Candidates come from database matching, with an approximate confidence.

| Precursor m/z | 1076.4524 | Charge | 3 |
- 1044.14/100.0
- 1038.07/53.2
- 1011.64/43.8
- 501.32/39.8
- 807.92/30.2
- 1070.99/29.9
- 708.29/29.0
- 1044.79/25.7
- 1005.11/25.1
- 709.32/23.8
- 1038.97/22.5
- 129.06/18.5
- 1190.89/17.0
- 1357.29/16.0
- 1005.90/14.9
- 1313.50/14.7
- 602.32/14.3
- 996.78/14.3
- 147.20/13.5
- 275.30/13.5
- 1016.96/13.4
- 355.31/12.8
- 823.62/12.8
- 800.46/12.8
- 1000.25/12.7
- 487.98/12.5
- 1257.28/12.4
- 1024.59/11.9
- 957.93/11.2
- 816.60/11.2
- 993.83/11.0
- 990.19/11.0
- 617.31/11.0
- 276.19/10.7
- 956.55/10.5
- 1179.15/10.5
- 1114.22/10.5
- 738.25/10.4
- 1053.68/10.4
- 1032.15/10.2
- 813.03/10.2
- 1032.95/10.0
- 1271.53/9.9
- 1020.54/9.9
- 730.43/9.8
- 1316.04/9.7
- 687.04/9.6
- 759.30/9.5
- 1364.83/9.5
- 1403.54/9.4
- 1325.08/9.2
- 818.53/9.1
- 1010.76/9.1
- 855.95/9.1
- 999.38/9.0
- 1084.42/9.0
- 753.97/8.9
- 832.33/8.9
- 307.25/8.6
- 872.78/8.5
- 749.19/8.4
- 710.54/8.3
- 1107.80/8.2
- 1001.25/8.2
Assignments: none
Possible peptides: none found
Precursor neutral mass: 3226.335 Da

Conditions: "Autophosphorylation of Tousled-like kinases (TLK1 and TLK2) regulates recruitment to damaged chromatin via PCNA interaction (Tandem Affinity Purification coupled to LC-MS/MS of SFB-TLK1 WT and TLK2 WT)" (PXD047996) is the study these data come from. Taxon: Homo sapiens. Experimental condition: strain: HEK293T; material: cell lysate, soluble fraction; genotype: overexpression of SFB-tagged TLK1 wild type; treatment: bait SFB-TLK1; time: 24 hours after transfection; medium: DMEM with 10% fetal bovine serum; extract: tandem affinity purification (streptavidin, S-protein). The data come from Orbitrap Fusion. Low-resolution MS/MS; allow 0.5 m/z on fragment masses.